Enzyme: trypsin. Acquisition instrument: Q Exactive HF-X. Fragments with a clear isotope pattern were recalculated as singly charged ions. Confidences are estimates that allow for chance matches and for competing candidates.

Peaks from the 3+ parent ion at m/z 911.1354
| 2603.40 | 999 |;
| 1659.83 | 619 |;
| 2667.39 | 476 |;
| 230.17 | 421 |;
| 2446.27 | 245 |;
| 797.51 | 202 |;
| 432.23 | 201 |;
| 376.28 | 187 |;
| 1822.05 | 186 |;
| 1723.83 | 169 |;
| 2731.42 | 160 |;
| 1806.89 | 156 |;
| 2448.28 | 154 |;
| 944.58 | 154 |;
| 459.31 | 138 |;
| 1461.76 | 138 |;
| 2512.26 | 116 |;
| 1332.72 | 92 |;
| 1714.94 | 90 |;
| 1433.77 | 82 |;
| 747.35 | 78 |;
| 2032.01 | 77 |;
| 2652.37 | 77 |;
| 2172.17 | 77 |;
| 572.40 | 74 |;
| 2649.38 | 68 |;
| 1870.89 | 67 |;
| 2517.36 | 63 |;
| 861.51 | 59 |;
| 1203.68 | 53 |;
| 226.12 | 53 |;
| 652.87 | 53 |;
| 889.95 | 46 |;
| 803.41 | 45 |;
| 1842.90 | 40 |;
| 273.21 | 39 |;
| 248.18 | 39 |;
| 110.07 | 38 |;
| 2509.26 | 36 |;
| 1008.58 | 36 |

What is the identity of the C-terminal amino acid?
Lysine, written K.

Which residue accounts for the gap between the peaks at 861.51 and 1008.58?
The observed gap, 147.07, agrees with the residue mass of phenylalanine (F), 147.07.

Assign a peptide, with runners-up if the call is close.
[+229.1629]-SDWEVK[+229.1629]EEM[+15.9949]DFPQLM[+15.9949]K[+229.1629] (99%)

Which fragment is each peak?
1659.83 b10-CH4SO | 230.17 intact tag | 797.51 y5-CH4SO | 432.23 b2 | 376.28 y1 | 1723.83 b10 | 1806.89 b11-CH4SO | 944.58 y6-CH4SO | 459.31 y2-CH4SO | 1461.76 b8 | 1332.72 b7 | 1433.77 a8 | 747.35 b4 | 2032.01 b13-CH4SO | 572.40 y3-CH4SO | 1870.89 b11 | 861.51 y5 | 1203.68 b6 | 1842.90 a11 | 1008.58 y6

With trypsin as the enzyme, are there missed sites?
1 skipped, after K6.

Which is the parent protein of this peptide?
Eukaryotic translation initiation factor 3 subunit D (EIF3D, O15371), residues 166 to 181.